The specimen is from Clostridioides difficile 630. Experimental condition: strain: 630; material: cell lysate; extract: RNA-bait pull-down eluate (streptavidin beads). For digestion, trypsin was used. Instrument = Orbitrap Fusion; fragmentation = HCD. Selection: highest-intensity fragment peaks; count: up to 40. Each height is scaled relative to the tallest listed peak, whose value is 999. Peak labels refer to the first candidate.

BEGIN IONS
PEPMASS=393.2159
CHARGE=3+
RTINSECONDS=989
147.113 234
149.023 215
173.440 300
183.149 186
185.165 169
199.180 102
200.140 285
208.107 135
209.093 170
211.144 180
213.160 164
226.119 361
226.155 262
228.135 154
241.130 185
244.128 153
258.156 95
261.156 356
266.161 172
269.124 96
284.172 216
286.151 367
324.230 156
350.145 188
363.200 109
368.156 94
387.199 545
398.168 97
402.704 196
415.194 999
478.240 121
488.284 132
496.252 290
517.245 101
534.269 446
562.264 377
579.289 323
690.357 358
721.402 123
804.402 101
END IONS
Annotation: 147.113 is y1; 261.156 is y2; 488.284 is y4; 286.151 is b2; 415.194 is b3; 562.264 is b4; 690.357 is b5; 804.402 is b6; 402.704 is b6++; 244.128 is y2-NH3; 269.124 is b2-NH3; 398.168 is b3-NH3; 258.156 is a2; 387.199 is a3; 534.269 is a4; 200.140 is internal-NI-CO; 228.135 is internal-NI
Proposed peptides: {"REEFKNINK": "99%"}
Monoisotopic mass: 1176.6251 Da; Bond coverage: 7 of 8; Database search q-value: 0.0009; Protein's organism: Clostridioides difficile; Measured neutral mass: 1176.626 Da; Order not shown by the fragments: R1-E2